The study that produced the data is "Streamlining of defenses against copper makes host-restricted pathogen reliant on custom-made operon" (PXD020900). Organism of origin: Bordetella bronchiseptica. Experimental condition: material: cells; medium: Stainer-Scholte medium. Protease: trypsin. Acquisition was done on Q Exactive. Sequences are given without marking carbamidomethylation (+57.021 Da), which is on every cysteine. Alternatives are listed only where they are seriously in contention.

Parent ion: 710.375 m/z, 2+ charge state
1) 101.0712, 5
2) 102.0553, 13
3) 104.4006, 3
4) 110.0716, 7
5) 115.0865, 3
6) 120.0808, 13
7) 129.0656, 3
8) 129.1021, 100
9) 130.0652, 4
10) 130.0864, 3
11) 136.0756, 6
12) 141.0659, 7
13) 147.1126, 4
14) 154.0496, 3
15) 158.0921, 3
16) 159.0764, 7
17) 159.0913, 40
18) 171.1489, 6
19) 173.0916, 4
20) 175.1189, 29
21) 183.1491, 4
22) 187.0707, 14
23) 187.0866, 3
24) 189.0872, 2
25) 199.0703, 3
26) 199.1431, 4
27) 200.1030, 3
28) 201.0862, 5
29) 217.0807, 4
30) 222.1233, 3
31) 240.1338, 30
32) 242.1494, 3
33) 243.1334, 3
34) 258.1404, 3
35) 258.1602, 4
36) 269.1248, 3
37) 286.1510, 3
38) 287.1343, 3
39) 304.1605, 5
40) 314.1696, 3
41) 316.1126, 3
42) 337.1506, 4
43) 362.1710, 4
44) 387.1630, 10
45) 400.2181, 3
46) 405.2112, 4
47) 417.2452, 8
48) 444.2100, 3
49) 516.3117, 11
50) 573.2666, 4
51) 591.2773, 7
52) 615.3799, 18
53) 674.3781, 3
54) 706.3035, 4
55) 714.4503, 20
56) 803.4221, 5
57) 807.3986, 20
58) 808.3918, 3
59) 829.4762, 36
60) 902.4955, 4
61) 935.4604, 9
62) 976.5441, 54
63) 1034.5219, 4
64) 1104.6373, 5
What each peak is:
  175.12 y1 +R
  304.16 y2 +E
  417.25 y3 +L
  516.31 y4 +V
  615.38 y5 +V
  714.45 y6 +V
  829.48 y7 +D
  976.54 y8 +F
  1104.64 y9 +K
  187.07 b2 +AD
  316.11 b3 +E
  444.21 b4 +K
  591.28 b5 +F
  706.30 b6 +D
  158.09 y1-NH3
  286.15 y2-H2O
  287.13 y2-NH3
  400.22 y3-NH3
  573.27 b5-H2O
  159.08 a2
  171.15 int. VV-CO
  199.14 int. VV
  243.13 int. LE
  314.17 int. DVV
  362.17 int. FDV
  405.21 int. EKF
  102.06 E immonium
  120.08 F immonium
ID: ADEKFDVVVLER (very high, 99%)
Modifications: none
Matched intensity: 47%
Cleavages seen: 10 of 11
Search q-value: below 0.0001
Species: Bordetella bronchiseptica
Measured neutral mass: 1418.735 Da
Stretches of unproven order: A1-D2